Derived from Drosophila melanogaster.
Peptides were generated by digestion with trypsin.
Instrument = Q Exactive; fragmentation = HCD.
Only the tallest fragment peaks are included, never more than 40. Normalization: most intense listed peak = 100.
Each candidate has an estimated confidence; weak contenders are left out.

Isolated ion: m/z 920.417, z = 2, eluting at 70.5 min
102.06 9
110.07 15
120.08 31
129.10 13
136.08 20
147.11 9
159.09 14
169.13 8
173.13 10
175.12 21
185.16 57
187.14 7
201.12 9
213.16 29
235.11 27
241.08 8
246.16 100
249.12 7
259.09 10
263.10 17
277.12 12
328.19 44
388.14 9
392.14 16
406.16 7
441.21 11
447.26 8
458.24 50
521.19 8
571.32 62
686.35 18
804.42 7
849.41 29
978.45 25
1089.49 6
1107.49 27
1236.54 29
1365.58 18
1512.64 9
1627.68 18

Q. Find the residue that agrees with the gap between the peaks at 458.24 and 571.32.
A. The observed gap, 113.08, agrees with the residue mass of leucine or isoleucine (L/I), 113.08.

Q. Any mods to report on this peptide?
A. No, nothing to report.

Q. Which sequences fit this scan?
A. LVDFEEEEYDLPDAR
ID confidence: firm, 99%

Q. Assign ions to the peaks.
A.
| m/z | ion |
|---|---|
| 175.12 | y1 |
| 246.16 | y2 |
| 458.24 | y4 |
| 571.32 | y5 |
| 686.35 | y6 |
| 849.41 | y7 |
| 978.45 | y8 |
| 1107.49 | y9 |
| 1236.54 | y10 |
| 1365.58 | y11 |
| 1512.64 | y12 |
| 1627.68 | y13 |
| 213.16 | b2 |
| 328.19 | b3 |
| 441.21 | y4-NH3 |
| 185.16 | a2 |
| 235.11 | internal DF-CO |
| 241.08 | internal EE-H2O |
| 249.12 | internal FE-CO |
| 259.09 | internal EE |
| 263.10 | internal DF |
| 277.12 | internal FE |
| 392.14 | internal DFE |
| 406.16 | internal FEE |
| 521.19 | internal DFEE |
| 102.06 | immonium E |
| 120.08 | immonium F |
| 136.08 | immonium Y |